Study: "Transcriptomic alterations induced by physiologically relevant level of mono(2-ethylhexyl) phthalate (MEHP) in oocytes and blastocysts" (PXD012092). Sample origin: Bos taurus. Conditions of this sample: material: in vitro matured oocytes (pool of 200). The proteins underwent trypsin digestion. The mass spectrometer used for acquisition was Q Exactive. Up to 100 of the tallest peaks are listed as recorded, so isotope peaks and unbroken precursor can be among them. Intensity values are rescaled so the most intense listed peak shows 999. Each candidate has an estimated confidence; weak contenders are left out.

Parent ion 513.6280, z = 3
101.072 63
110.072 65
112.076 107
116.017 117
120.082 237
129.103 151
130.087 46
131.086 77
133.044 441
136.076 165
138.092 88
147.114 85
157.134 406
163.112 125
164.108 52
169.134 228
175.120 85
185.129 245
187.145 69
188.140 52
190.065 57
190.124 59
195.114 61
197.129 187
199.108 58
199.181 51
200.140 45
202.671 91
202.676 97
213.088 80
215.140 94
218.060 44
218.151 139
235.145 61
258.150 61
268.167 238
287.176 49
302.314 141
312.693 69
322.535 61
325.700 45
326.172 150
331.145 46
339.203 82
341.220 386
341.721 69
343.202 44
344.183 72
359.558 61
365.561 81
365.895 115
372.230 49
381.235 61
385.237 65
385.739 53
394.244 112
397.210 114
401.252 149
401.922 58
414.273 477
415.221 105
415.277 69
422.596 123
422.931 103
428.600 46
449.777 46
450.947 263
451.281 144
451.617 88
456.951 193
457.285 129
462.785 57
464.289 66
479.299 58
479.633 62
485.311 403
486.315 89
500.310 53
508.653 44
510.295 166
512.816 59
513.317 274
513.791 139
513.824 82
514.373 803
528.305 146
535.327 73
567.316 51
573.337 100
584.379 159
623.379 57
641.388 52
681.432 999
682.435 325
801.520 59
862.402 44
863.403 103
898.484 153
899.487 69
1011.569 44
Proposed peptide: ALETLLGC[+57.0215]PVAPVAK
Confidence: 0.99
Mass error: +5.4 ppm; Explained intensity: 48%; Backbone bonds with an ion: 10 of 14; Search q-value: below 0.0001; Organism: Bos taurus; Residues whose order the peaks leave open: A1-L2, E3-T4, G7-C8, P12-V13
Fragment assignments: 147.114 y1, 218.151 y2, 414.273 y4, 485.311 y5, 584.379 y6, 681.432 y7, 341.220 y7^2, 898.484 y9, 1011.569 y10, 185.129 b2, 415.221 b4, 528.305 b5, 641.388 b6, 129.103 y1-18, 130.087 y1-17, 200.140 y2-18, 397.210 b4-18, 510.295 b5-18, 623.379 b6-18, 157.134 a2, 500.310 a5, 268.167 internal PVA, 326.172 internal LET-18, 331.145 internal LGC[+57.0215], 339.203 internal APVA, 344.183 internal LET, 464.289 internal PVAPV, 535.327 internal PVAPVA, 133.044 imm C(cam), 341.721 y7^2 isotope, 415.277 y4 isotope, 486.315 y5 isotope, 682.435 y7 isotope, 899.487 y9 isotope